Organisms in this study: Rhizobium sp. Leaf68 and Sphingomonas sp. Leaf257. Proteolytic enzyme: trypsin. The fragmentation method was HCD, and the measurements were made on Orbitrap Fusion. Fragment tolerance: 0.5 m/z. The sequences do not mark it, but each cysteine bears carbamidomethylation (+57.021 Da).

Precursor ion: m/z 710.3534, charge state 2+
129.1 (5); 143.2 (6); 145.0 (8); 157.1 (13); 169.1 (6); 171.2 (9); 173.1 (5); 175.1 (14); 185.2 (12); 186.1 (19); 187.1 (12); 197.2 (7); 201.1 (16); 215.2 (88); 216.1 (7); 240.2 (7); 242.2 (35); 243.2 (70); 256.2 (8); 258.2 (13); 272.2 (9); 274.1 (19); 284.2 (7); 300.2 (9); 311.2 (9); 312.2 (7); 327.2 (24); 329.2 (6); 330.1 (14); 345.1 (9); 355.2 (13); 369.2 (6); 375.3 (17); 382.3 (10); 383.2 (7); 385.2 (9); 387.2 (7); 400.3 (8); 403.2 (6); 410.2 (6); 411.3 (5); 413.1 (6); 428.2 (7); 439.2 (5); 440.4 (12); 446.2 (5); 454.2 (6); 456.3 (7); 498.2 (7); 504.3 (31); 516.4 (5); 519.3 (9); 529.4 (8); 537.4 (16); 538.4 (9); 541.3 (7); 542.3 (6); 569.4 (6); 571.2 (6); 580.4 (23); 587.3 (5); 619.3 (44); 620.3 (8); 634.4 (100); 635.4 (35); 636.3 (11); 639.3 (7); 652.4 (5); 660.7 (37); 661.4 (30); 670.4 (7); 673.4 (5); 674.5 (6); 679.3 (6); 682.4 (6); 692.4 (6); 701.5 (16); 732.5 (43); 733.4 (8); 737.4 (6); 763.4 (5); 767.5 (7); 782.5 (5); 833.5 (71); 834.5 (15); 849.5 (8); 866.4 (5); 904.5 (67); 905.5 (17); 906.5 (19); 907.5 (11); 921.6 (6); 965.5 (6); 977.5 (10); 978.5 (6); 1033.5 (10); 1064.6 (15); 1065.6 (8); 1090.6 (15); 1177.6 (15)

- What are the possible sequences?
  1. LESGEATLDESIR (very high)

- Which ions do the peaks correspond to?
  175.1 y1, 375.3 y3, 504.3 y4, 619.3 y5, 732.5 y6, 833.5 y7, 904.5 y8, 1033.5 y9, 1090.6 y10, 1177.6 y11, 243.2 b2, 330.1 b3, 387.2 b4, 516.4 b5, 587.3 b6, 157.1 y1-H2O, 580.4 y11-H2O 2+, 369.2 b4-H2O, 498.2 b5-H2O, 670.4 b7-H2O, 215.2 a2, 701.5 precursor-H2O 2+, 620.3 y5 13C, 733.4 y6 13C, 834.5 y7 13C, 905.5 y8 13C

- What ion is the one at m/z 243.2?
  The identity of the m/z 243.2 peak is b2: the first 2 residues (LE), charge 1+.

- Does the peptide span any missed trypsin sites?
  No, none.

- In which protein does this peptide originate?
  Exodeoxyribonuclease 7 small subunit (xseB, A0A147J4Z8, Sphingomonas sanguinis), residues 24 to 36.

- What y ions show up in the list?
  y1, y3, y4, y5, y6, y7, y8, y9, y10 and y11.